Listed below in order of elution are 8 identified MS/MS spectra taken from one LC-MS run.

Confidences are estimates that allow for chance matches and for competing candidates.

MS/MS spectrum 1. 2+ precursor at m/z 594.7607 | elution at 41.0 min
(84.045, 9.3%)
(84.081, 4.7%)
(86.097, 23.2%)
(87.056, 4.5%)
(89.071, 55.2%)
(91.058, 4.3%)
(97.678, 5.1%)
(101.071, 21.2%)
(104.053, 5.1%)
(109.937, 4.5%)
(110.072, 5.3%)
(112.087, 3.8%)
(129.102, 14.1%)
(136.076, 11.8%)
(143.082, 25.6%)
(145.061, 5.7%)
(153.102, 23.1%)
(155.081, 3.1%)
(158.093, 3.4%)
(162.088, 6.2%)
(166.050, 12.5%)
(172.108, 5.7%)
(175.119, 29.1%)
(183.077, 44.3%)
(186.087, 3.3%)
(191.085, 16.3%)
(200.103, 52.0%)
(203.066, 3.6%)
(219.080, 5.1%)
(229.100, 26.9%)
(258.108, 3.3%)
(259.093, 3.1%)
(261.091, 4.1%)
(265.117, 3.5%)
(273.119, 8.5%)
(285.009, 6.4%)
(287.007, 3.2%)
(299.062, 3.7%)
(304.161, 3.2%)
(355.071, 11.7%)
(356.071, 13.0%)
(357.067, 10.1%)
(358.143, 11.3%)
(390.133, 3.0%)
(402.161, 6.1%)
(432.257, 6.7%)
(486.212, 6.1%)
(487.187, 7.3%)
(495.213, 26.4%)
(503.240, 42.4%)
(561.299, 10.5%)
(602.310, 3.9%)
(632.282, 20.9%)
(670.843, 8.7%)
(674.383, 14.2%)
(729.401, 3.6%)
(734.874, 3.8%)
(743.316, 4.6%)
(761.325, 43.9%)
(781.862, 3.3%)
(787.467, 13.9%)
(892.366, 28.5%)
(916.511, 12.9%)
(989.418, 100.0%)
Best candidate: AQPMEEPC[Carbamidomethyl]AR 99%
Monoisotopic mass: 1187.5063 Da; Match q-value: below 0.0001; Protein: SAM-dependent MTase RsmB/NOP-type domain-containing protein (LtaPh_1712800, A0A640KE08); Species: Leishmania tarentolae; Stretches of unproven order: A1-Q2, P7-A9
Peak identities: 84.045 = immonium E-H2O, 101.071 = immonium Q, 104.053 = immonium M, 112.087 = immonium R-NH3, 158.093 = y1-NH3, 172.108 = a2, 175.119 = y1, 183.077 = b2-NH3, 200.103 = b2, 229.100 = internal PM, 259.093 = internal EE, 261.091 = internal ME, 358.143 = internal PME, 390.133 = internal MEE, 486.212 = y4-NH3, 487.187 = internal PMEE, 495.213 = y8²⁺, 503.240 = y4, 632.282 = y5, 743.316 = y6-H2O, 761.325 = y6, 892.366 = y7, 989.418 = y8

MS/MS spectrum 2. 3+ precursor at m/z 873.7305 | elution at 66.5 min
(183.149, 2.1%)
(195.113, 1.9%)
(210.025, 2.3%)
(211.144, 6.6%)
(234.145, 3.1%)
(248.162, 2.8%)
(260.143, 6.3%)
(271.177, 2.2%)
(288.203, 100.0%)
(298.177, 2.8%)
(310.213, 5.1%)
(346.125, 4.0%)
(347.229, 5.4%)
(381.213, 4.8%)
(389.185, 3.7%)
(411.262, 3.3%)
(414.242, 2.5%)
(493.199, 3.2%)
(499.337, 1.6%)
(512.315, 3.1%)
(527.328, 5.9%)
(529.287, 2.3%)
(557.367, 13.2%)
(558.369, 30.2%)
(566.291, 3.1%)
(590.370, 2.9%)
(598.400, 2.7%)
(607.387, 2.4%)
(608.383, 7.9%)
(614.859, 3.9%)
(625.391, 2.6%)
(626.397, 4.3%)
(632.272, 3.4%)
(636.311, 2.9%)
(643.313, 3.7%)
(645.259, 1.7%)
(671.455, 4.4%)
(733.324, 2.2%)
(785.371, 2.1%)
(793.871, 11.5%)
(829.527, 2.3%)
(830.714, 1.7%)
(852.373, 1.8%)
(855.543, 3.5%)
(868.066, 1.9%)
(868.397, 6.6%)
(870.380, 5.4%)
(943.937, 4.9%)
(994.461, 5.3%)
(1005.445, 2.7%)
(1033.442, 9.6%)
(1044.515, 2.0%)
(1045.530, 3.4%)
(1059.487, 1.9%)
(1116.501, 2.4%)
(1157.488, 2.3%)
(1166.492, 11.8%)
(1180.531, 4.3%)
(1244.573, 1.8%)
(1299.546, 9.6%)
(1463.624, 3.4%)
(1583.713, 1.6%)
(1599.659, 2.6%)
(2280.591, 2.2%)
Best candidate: MKENETHYPMSPHREGEYDLR 99%
Monoisotopic mass: 2618.1642 Da; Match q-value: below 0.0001; Protein: Ribosomal protein L9 domain-containing protein (LtaPh_0802300, A0A640K9C0); Species: Leishmania tarentolae; Stretches of unproven order: N4-E5, P9-S11, P12-E17, Y18-D19, L20-R21
Peak identities: 260.143 = b2, 271.177 = y2-NH3, 288.203 = y2, 389.185 = b3, 566.291 = y4, 632.272 = b5, 636.311 = y10²⁺, 733.324 = b6, 793.871 = y13²⁺, 852.373 = b7-H2O, 870.380 = b7, 943.937 = y15²⁺, 994.461 = y16²⁺, 1005.445 = a8, 1033.442 = b8, 1157.488 = b19-H2O²⁺, 1166.492 = b19²⁺, 1180.531 = y19²⁺, 1244.573 = y20²⁺

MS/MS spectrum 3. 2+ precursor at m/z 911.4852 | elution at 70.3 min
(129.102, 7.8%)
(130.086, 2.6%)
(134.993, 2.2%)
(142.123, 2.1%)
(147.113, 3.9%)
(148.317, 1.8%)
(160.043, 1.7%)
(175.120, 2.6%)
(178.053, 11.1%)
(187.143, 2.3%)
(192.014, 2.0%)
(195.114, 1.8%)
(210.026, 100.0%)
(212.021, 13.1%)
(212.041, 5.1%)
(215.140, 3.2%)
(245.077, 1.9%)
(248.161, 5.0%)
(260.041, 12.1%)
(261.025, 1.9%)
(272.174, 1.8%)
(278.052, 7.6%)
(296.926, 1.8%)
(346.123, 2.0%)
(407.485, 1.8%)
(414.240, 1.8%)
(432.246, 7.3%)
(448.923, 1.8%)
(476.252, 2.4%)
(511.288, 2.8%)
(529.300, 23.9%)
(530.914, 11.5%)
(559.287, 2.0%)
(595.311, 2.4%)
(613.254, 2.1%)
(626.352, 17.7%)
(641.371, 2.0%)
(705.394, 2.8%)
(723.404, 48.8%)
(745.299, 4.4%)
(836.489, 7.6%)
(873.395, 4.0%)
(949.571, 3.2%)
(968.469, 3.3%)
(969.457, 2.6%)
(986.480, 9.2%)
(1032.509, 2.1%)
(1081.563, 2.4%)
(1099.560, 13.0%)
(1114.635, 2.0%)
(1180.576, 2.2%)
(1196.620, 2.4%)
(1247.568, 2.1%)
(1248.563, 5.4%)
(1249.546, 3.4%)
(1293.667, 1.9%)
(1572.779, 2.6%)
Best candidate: LTDENGDKILPPPPSTK 99%
Monoisotopic mass: 1820.9520 Da; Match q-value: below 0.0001; Protein: Phosphatidylethanolamine-binding protein (LtaPh_3218800, A0A640KQW7); Species: Leishmania tarentolae; Stretches of unproven order: L1-T2, D3-D7, P14-S15
Peak identities: 129.102 = y1-H2O, 130.086 = y1-NH3, 147.113 = y1, 187.143 = a2, 195.114 = internal PP, 215.140 = b2, 245.077 = internal DE, 248.161 = y2, 346.123 = internal TDE, 414.240 = y4-H2O, 432.246 = y4, 476.252 = internal PPPPS, 511.288 = y5-H2O, 529.300 = y5, 626.352 = y6, 705.394 = y7-H2O, 723.404 = y7, 745.299 = b7, 836.489 = y8, 873.395 = b8, 949.571 = y9, 968.469 = b9-H2O, 969.457 = b9-NH3, 986.480 = b9, 1081.563 = b10-H2O, 1099.560 = b10, 1196.620 = b11, 1293.667 = b12

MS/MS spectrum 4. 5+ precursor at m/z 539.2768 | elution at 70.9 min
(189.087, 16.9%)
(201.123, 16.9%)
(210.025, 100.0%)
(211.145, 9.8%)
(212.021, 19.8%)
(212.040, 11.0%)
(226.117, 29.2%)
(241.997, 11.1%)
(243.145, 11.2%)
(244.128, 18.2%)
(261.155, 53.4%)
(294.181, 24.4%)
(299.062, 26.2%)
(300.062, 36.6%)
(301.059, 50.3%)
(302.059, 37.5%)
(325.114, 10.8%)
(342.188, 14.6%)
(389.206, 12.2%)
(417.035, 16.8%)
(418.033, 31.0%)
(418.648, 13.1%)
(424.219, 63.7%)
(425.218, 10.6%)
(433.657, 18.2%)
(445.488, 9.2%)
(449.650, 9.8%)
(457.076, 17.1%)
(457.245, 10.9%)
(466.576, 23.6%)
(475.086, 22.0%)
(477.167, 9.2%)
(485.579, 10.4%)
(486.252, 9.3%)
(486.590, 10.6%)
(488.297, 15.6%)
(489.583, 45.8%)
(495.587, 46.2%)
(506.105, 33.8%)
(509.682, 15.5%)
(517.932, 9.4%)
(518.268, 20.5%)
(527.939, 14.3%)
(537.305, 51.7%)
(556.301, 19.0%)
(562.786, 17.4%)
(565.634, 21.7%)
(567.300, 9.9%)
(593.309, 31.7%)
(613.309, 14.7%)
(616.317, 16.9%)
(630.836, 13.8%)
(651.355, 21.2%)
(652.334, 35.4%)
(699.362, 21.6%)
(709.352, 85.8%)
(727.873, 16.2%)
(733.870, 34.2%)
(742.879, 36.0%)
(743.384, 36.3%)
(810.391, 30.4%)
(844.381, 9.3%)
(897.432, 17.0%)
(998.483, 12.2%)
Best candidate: ARNPQHTLRGEHSPLTSTGDLYNK 99%
Monoisotopic mass: 2691.3477 Da; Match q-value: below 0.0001; Protein: Uncharacterized protein (LtaPh_2710600, A0A640KKI3); Species: Leishmania tarentolae; Stretches of unproven order: A1-N3, P4-Q5, H6-E11, S17-T18, N23-K24
Peak identities: 243.145 = y2-H2O, 244.128 = y2-NH3, 261.155 = y2, 342.188 = b3, 424.219 = y3, 466.576 = b12³⁺, 495.587 = b13³⁺, 527.939 = b14³⁺, 537.305 = y4, 565.634 = b15³⁺, 567.300 = b5, 630.836 = b11²⁺, 652.334 = y5, 699.362 = b12²⁺, 709.352 = y6, 733.870 = b13-H2O²⁺, 742.879 = b13²⁺, 743.384 = b13²⁺ iso1, 897.432 = y8, 998.483 = y9

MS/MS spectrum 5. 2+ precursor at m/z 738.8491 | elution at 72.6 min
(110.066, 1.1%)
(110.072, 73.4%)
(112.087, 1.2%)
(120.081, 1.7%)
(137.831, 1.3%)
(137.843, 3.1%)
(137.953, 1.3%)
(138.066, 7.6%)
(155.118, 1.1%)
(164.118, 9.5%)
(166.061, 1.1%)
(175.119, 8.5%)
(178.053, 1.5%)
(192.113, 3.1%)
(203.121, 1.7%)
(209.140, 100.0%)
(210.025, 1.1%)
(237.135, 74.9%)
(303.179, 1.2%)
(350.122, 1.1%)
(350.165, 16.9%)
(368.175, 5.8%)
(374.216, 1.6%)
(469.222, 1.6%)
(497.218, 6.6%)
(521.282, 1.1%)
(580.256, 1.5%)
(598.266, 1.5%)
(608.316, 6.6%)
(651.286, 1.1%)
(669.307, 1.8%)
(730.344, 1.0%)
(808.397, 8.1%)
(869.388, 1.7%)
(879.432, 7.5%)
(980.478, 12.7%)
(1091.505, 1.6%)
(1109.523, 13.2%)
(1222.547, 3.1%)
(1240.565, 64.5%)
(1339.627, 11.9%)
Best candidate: HVMETAAESFAQR 99%
Monoisotopic mass: 1475.6827 Da; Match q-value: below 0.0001; Protein: Dnaj-like protein (LtaPh_3011400, A0A640KMY6); Species: Leishmania tarentolae; Stretches of unproven order: A7-E8
Peak identities: 110.072 = immonium H, 112.087 = immonium R-NH3, 120.081 = immonium F, 175.119 = y1, 209.140 = a2, 237.135 = b2, 303.179 = y2, 350.165 = b3-H2O, 368.175 = b3, 374.216 = y3, 469.222 = a4, 497.218 = b4, 521.282 = y4, 580.256 = b5-H2O, 598.266 = b5, 608.316 = y5, 651.286 = b6-H2O, 669.307 = b6, 730.344 = precursor-NH3²⁺, 808.397 = y7, 869.388 = b8, 879.432 = y8, 980.478 = y9, 1091.505 = y10-H2O, 1109.523 = y10, 1222.547 = y11-H2O, 1240.565 = y11, 1339.627 = y12

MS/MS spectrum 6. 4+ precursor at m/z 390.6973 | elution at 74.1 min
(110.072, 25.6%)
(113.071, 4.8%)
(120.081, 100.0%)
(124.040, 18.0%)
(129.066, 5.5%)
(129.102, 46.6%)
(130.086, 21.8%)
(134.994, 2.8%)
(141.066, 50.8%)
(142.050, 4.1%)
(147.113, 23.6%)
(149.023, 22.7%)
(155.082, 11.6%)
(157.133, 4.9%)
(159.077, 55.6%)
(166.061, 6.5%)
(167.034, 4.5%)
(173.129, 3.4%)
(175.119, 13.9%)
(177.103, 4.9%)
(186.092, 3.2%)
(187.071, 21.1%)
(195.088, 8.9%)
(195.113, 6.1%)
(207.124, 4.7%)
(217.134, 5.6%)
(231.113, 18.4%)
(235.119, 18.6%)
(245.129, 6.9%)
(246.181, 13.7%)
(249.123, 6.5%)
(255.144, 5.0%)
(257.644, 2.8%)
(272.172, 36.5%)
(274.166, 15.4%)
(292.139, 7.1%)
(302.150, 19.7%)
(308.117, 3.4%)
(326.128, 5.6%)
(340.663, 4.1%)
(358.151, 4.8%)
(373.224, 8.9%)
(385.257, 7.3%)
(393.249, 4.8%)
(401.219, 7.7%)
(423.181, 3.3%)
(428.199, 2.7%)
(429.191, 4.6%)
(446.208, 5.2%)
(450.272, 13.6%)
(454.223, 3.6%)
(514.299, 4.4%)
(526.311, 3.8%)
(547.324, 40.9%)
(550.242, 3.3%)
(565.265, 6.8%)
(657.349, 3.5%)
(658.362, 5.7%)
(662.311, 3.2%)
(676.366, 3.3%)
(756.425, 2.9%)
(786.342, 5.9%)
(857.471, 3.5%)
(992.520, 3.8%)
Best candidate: GEFPHGMKEPGFVK 99%
Monoisotopic mass: 1558.7602 Da; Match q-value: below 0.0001; Stretches of unproven order: G1-E2, F3-H5, G6-K8
Peak identities: 110.072 = immonium H, 120.081 = immonium F, 129.102 = y1-H2O, 130.086 = y1-NH3, 147.113 = y1, 155.082 = internal PG, 159.077 = a2, 187.071 = b2, 195.088 = internal HG, 207.124 = internal PH-CO, 217.134 = internal FP-CO, 235.119 = internal PH, 245.129 = internal FP, 246.181 = y2, 274.166 = y5²⁺, 292.139 = internal PHG, 302.150 = internal PGF, 326.128 = internal HGM, 393.249 = y3, 401.219 = internal PGFV, 423.181 = internal PHGM, 446.208 = internal GMKE, 450.272 = y4, 454.223 = internal HGMK, 547.324 = y5, 550.242 = b5-H2O, 658.362 = y6-H2O, 676.366 = y6, 992.520 = y9

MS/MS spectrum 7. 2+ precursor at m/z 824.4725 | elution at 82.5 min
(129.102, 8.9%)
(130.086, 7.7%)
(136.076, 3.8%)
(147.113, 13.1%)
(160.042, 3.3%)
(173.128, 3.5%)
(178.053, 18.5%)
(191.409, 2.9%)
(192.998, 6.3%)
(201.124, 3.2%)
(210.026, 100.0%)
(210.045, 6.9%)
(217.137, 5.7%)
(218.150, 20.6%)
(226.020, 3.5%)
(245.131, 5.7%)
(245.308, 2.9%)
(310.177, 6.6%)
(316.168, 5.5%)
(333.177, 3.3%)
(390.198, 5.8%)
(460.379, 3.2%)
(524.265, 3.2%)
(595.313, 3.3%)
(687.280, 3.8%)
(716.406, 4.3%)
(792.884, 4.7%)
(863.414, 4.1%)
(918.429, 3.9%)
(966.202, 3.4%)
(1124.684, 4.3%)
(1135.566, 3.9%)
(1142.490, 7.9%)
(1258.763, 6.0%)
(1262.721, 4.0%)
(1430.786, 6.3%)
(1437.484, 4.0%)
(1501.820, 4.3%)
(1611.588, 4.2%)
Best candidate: IMAAHALRAPLLGDAK 99%
Monoisotopic mass: 1646.9290 Da; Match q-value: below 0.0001; Protein: Pseudouridylate synthase RPUSD4, mitochondrial (LtaPh_0102800, A0A640K7I0); Species: Leishmania tarentolae; Stretches of unproven order: I1-M2, A4-H5, A6-L12
Peak identities: 129.102 = y1-H2O, 130.086 = y1-NH3, 147.113 = y1, 201.124 = y2-NH3, 217.137 = a2, 218.150 = y2, 245.131 = b2, 316.168 = b3, 333.177 = y3, 390.198 = y4, 524.265 = b5, 1124.684 = y11, 1430.786 = b14, 1501.820 = b15

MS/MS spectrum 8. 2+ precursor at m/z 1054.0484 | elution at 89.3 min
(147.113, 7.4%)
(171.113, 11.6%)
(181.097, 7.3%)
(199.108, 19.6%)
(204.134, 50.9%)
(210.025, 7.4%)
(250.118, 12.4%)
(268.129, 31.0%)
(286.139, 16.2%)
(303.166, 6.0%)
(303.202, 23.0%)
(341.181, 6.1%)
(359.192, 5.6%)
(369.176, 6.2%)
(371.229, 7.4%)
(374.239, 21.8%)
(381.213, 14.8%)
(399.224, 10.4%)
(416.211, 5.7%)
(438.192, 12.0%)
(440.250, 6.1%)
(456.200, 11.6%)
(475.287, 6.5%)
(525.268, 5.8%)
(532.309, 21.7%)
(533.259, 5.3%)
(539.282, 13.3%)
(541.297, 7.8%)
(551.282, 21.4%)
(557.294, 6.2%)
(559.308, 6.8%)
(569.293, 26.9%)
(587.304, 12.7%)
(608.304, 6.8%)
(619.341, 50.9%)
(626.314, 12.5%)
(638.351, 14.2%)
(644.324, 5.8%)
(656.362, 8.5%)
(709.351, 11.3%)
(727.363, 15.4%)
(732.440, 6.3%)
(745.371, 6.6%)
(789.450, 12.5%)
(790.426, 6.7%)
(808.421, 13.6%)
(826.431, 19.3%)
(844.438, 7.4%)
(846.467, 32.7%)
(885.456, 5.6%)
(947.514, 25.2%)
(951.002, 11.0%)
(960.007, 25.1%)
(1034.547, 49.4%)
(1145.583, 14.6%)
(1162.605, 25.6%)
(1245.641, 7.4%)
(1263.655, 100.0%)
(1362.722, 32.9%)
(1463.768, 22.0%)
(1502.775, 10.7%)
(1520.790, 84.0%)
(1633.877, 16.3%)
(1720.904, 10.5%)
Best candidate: TSPTSLGTVTQSTGGISGTAVGK 99%
Monoisotopic mass: 2106.0804 Da; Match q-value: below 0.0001; Protein: Uncharacterized protein (LtaPh_1708400, A0A640KF08); Species: Leishmania tarentolae; Stretches of unproven order: T1-S2, G15-I16
Peak identities: 147.113 = y1, 171.113 = internal LG, 181.097 = internal PT-H2O, 199.108 = internal PT, 204.134 = y2, 268.129 = b3-H2O, 286.139 = b3, 303.202 = y3, 359.192 = internal TSLG, 369.176 = b4-H2O, 371.229 = internal LGTV, 374.239 = y4, 399.224 = internal PTSL, 416.211 = internal VTQS, 475.287 = y5, 532.309 = y6, 557.294 = internal PTSLGT, 559.308 = a6, 569.293 = b6-H2O, 587.304 = b6, 619.341 = y7, 626.314 = b7-H2O, 644.324 = b7, 727.363 = b8-H2O, 745.371 = b8, 789.450 = y9, 826.431 = b9-H2O, 844.438 = b9, 846.467 = y10, 947.514 = y11, 951.002 = y21-H2O²⁺, 960.007 = y21²⁺, 1034.547 = y12, 1145.583 = y13-NH3, 1162.605 = y13, 1245.641 = y14-H2O, 1263.655 = y14, 1362.722 = y15, 1463.768 = y16, 1502.775 = y17-H2O, 1520.790 = y17, 1633.877 = y18, 1720.904 = y19

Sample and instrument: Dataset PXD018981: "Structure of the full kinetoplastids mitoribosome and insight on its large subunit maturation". The study's record names Leishmania tarentolae and Trypanosoma cruzi cruzi. The proteins were cleaved with trypsin. Acquisition: HCD on Q Exactive.